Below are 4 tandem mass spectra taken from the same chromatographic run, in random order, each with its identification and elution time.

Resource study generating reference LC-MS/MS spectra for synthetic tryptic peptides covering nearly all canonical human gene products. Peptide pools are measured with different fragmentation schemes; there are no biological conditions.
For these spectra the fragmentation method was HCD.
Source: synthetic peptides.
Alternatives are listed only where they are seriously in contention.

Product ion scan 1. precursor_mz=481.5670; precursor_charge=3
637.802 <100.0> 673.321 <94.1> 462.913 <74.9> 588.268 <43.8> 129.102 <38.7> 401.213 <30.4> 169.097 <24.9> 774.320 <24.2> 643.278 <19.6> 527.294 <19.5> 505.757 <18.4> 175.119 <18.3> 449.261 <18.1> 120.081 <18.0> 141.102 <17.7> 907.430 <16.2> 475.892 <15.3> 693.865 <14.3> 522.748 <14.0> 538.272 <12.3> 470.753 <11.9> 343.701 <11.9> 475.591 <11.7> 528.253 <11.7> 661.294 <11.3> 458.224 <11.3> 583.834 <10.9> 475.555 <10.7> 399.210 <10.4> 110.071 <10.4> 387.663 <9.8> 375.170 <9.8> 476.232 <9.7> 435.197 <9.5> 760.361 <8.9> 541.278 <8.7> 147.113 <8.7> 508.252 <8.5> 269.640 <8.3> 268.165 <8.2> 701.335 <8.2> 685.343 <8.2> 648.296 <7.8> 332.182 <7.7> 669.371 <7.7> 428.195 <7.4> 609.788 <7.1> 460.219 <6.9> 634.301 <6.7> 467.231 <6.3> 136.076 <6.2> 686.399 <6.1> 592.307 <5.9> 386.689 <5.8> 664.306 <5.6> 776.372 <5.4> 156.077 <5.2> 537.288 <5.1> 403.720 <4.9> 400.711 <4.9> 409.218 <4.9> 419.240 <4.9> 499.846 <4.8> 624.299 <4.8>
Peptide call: PAVC(+57.02)LKMDESHR
Confidence in the match: 99%
Assignments:
ion	m/z
immonium H	110.071
a2	141.102
b2	169.097
y1	175.119
b3	268.165
internal KMD	375.170
y6++	387.663
y3	399.210
b7++	400.711
b4	428.195
b8++	458.224
parent-NH3+++	475.892
y8++	508.252
b9++	522.748
y4	528.253
b5	541.278
y9++	588.268
y10++	637.802
y5	643.278
b6	669.371
y11++	673.321
y6	774.320
Recorded at 21.8 min

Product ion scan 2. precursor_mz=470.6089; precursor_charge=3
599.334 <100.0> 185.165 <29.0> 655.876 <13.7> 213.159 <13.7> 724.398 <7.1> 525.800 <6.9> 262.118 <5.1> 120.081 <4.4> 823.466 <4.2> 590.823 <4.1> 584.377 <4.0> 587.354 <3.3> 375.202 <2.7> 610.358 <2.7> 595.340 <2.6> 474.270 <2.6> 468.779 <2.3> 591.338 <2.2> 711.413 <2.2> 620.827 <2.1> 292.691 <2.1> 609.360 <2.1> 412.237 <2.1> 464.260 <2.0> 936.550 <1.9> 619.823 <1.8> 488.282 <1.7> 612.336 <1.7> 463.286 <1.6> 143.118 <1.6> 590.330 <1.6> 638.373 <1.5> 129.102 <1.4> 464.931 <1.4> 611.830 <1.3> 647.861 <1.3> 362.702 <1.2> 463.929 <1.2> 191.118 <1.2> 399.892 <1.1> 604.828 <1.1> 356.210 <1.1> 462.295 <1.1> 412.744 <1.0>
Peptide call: VIFNIVNFSKTK
Confidence in the match: 99%
Assignments:
ion	m/z
immonium F	120.081
y1-H2O	129.102
a2	185.165
b2	213.159
internal FN	262.118
y6++	362.702
internal IFN	375.202
y10+++	399.892
y7++	412.237
y4	463.286
parent-NH3+++	464.931
y8++	468.779
b4	474.270
internal IFNI	488.282
y9++	525.800
b5	587.354
y10-H2O++	590.330
y10-NH3++	590.823
y10++	599.334
y5	610.358
y11++	655.876
y6	724.398
y7	823.466
y8	936.550
Recorded at 42.7 min

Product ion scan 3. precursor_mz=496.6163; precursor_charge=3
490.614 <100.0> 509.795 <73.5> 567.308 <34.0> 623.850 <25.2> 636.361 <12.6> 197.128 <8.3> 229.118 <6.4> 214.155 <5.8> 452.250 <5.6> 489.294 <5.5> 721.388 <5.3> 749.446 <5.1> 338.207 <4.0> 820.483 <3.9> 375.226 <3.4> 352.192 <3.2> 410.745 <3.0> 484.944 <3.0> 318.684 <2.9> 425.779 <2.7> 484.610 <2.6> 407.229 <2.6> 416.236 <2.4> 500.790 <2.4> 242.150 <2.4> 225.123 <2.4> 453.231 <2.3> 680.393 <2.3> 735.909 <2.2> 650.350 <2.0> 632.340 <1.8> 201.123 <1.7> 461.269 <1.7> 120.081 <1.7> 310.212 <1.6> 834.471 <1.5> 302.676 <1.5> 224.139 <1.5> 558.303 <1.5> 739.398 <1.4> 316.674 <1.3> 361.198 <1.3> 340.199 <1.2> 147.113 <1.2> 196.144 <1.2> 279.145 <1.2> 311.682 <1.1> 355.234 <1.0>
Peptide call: QLLDPTAIFWRK
Confidence in the match: 99%
Assignments:
ion	m/z
immonium F	120.081
y1	147.113
internal LD-CO	201.123
a2	214.155
b2-H2O	224.139
b2-NH3	225.123
internal LD	229.118
b2	242.150
y4++	318.684
b3-NH3	338.207
b3	355.234
y5++	375.226
y6++	410.745
y10+++	416.236
b4-H2O	452.250
b4-NH3	453.231
y7++	461.269
y3	489.294
parent-H2O+++	490.614
y8-H2O++	500.790
y8++	509.795
y9-H2O++	558.303
b5	567.308
y10++	623.850
y4	636.361
b6-H2O	650.350
y11++	680.393
b7-H2O	721.388
b7	739.398
y5	749.446
y6	820.483
b8-H2O	834.471
Recorded at 49.4 min

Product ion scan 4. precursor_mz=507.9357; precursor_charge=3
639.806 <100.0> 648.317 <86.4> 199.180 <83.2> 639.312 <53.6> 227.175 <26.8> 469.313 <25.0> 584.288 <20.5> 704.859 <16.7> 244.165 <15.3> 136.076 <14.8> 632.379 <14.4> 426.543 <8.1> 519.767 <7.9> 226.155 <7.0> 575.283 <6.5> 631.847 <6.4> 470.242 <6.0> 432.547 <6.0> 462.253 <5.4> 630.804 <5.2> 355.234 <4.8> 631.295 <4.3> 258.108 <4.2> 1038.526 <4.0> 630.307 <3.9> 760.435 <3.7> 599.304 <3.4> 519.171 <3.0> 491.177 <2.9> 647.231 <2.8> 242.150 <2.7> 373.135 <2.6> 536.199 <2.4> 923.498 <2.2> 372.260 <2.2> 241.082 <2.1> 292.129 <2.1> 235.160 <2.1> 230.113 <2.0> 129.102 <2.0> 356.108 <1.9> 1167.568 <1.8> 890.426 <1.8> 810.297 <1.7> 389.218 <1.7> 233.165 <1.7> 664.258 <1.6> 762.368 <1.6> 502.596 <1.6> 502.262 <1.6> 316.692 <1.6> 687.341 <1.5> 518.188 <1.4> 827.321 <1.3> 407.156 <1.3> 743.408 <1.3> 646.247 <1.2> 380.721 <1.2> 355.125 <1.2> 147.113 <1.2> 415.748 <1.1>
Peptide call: LIQEDYQYPKPK
Confidence in the match: 99%
Assignments:
ion	m/z
y1-H2O	129.102
immonium Y	136.076
y1	147.113
a2	199.180
y2-H2O	226.155
b2	227.175
internal QE-CO	230.113
y4++	235.160
internal IQ	242.150
y2	244.165
internal QE	258.108
internal YQ	292.129
y5++	316.692
internal QED-H2O	355.125
b3	355.234
y3	372.260
internal QED	373.135
y6++	380.721
internal YPK	389.218
internal DYQ	407.156
y10+++	432.547
y7++	462.253
y4	469.313
y11+++	470.242
parent-NH3+++	502.262
parent-NH3+++ isotope	502.596
y8++	519.767
internal QEDY	536.199
y9-H2O++	575.283
y9++	584.288
b5	599.304
y5	632.379
y10-H2O++	639.312
y10-NH3++	639.806
y10++	648.317
y11++	704.859
y6-NH3	743.408
y6	760.435
b6	762.368
b7	890.426
y7	923.498
y8	1038.526
y9	1167.568
Recorded at 24.7 min